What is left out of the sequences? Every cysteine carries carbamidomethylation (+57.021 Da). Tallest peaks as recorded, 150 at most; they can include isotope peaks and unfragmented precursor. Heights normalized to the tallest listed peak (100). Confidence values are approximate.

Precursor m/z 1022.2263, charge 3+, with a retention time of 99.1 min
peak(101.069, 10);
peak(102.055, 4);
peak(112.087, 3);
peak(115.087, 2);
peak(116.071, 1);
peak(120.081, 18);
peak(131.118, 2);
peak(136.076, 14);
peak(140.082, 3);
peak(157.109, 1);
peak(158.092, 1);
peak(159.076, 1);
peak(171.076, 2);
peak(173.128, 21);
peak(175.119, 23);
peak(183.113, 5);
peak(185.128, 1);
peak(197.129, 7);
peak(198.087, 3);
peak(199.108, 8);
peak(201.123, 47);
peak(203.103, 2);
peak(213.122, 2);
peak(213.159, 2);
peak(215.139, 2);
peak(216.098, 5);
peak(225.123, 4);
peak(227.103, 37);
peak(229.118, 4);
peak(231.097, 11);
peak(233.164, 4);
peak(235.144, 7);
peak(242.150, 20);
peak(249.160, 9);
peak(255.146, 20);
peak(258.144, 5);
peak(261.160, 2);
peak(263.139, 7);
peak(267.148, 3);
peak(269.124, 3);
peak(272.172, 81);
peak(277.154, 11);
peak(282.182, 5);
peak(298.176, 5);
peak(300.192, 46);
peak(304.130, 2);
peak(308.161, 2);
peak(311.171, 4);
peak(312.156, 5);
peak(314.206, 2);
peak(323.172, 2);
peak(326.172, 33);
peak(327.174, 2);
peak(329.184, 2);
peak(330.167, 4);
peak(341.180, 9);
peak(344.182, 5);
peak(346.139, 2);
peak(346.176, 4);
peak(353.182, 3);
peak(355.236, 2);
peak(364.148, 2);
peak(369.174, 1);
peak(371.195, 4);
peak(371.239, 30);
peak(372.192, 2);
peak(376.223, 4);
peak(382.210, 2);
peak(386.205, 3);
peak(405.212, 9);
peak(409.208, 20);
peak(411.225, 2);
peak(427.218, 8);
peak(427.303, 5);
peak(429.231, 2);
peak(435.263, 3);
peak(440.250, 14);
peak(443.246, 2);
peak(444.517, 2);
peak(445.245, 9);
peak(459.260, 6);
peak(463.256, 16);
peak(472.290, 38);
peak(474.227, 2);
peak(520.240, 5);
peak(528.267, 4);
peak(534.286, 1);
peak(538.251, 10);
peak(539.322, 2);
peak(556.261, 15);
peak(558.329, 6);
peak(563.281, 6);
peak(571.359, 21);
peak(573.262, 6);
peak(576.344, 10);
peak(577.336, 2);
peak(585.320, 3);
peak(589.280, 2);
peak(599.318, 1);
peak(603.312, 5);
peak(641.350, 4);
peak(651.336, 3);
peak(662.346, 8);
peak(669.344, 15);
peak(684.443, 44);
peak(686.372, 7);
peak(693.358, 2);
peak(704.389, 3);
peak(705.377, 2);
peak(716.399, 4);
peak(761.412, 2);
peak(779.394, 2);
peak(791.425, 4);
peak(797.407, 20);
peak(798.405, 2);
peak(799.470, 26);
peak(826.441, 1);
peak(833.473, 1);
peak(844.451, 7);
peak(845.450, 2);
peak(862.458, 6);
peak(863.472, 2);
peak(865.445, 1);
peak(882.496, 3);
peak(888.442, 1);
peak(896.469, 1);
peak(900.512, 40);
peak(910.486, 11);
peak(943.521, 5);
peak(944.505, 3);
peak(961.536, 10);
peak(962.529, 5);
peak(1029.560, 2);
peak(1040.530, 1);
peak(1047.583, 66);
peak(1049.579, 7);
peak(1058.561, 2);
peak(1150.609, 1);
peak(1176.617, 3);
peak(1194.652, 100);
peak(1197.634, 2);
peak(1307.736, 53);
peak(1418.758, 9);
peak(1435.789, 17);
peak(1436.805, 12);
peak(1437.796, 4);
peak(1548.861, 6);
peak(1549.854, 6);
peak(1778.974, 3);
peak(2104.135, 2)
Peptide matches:
  SLVYLQSAVPEVTELQLFFTDLVTVPR [confident, 99%]
Mods: none; Formula: C143H226N32O42; Calculated mass: 3063.6532 Da; Error: +1.2 ppm; Share of listed intensity explained: 82%; Bond coverage: 22 of 26; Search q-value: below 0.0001
Annotated peaks: y10 at 1194.652 | y2 at 272.172 | y9 at 1047.583 | y11 at 1307.736 | b2 at 201.123 | b3 at 300.192 | y6 at 684.443 | y8 at 900.512 | y4 at 472.290 | int(PE) at 227.103 | int(VPE) at 326.172 | y3 at 371.239 | y7 at 799.470 | y1 at 175.119 | a2 at 173.128 | y5 at 571.359 | int(LQ) at 242.150 | y2-NH3 at 255.146 | imm. F at 120.081 | y12 at 1435.789 | b4 at 463.256 | int(PEVTE) at 556.261 | int(PEVTEL) at 669.344 | imm. Y at 136.076 | y12 M+1 at 1436.805 | int(YL) at 277.154 | int(TE) at 231.097 | imm. Q at 101.069 | b9 at 961.536 | b5 at 576.344 | int(YL-CO) at 249.160 | b4-H2O at 445.245 | int(YLQ) at 405.212 | y12-NH3 at 1418.758 | int(PE-CO) at 199.108 | int(PEVT) at 427.218 | b8-H2O at 844.451 | int(VY) at 263.139 | int(VP) at 197.129 | int(VY-CO) at 235.144 | b8 at 862.458 | b5-H2O at 558.329 | y13 at 1548.861 | y13 M+1 at 1549.854 | int(QS) at 216.098 | int(SAV) at 258.144 | int(EVT-H2O) at 312.156 | int(TVP) at 298.176 | int(TEL) at 344.182 | b9-H2O at 943.521 | b3-H2O at 282.182 | b2-H2O at 183.113 | int(LF-CO) at 233.164 | imm. E at 102.055 | int(EVT) at 330.167 | int(LVY) at 376.223 | b7 at 791.425 | int(ELQ) at 371.195 | int(EV) at 229.118 | int(LQS-H2O) at 311.171 | y12 M+2 at 1437.796 | int(QS-H2O) at 198.087 | b9-NH3 at 944.505 | int(QSAV) at 386.205 | b6 at 704.389 | imm. R-NH3 at 112.087 | a4 at 435.263 | y15 at 1778.974 | y8-H2O at 882.496 | int(ELQ-H2O) at 353.182 | y18 at 2104.135 | int(LF) at 261.160 | int(LV) at 213.159 | int(LQS) at 329.184 | int(VPE) M+1 at 327.174 | int(FTD) at 364.148 | y9-H2O at 1029.560 | int(TE-CO) at 203.103 | int(LVT) at 314.206 | int(LQL) at 355.236 | b8-H2O M+1 at 845.450 | int(FTD-H2O) at 346.139 | int(VPE-H2O) at 308.161 | y1-H2O at 157.109 | int(SA) at 159.076 | y1-NH3 at 158.092

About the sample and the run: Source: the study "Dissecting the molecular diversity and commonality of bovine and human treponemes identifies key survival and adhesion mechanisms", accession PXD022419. The sample: material: cell pellet. Enzyme: trypsin. Acquired on Q Exactive.